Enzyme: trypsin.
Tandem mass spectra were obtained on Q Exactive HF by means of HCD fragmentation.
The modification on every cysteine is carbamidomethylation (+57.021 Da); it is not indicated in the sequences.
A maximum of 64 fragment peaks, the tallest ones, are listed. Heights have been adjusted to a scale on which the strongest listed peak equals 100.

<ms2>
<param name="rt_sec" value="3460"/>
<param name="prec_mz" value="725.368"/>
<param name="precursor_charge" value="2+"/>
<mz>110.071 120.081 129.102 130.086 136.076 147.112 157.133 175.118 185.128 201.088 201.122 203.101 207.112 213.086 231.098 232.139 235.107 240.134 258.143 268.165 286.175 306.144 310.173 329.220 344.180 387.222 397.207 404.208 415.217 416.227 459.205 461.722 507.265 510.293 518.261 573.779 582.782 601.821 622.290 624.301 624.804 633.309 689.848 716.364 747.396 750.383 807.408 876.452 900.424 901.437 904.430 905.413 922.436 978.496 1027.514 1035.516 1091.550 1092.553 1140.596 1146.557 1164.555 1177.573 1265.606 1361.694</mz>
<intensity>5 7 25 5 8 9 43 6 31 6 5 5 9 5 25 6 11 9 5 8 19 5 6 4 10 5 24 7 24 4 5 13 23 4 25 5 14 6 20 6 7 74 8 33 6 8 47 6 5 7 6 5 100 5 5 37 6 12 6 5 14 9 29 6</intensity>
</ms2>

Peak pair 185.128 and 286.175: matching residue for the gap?
Delta = 101.047; match: threonine (T) (residue mass 101.048).

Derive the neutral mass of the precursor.
M = (m/z − 1.00728) × 2 = 1448.721 Da.

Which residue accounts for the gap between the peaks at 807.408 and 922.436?
Between the peaks lies a gap of 115.028, matching asparagine (N) with deamidation, for which the residue mass is 115.027.

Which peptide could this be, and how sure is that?
AITELN[Deamidated]GKDFQGR (99%)

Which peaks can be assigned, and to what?
175.118 is y1 | 232.139 is y2 | 507.265 is y4 | 622.290 is y5 | 750.383 is y6 | 807.408 is y7 | 404.208 is y7^2 | 922.436 is y8 | 461.722 is y8^2 | 1035.516 is y9 | 518.261 is y9^2 | 1164.555 is y10 | 582.782 is y10^2 | 1265.606 is y11 | 633.309 is y11^2 | 689.848 is y12^2 | 185.128 is b2 | 286.175 is b3 | 415.217 is b4 | 904.430 is y8-H2O | 905.413 is y8-NH3 | 1146.557 is y10-H2O | 573.779 is y10-H2O^2 | 624.301 is y11-H2O^2 | 268.165 is b3-H2O | 397.207 is b4-H2O | 510.293 is b5-H2O | 157.133 is a2 | 387.222 is a4 | 716.364 is precursor-H2O^2 | 203.101 is internal TE-CO | 213.086 is internal TE-H2O | 231.098 is internal TE | 344.180 is internal ITE | 459.205 is internal TELN[Deamidated] | 120.081 is imm(F) | 624.804 is y11-H2O^2 iso1

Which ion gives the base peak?
m/z 922.436 is due to y8, that is, the last 8 residues (NGKDFQGR), charge 1+.

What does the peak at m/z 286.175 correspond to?
m/z 286.175 is labelled b3, which refers to the first 3 residues (AIT), charge 1+.

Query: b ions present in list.
b2, b3 and b4.

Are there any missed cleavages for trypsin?
Missed after K8; count 1.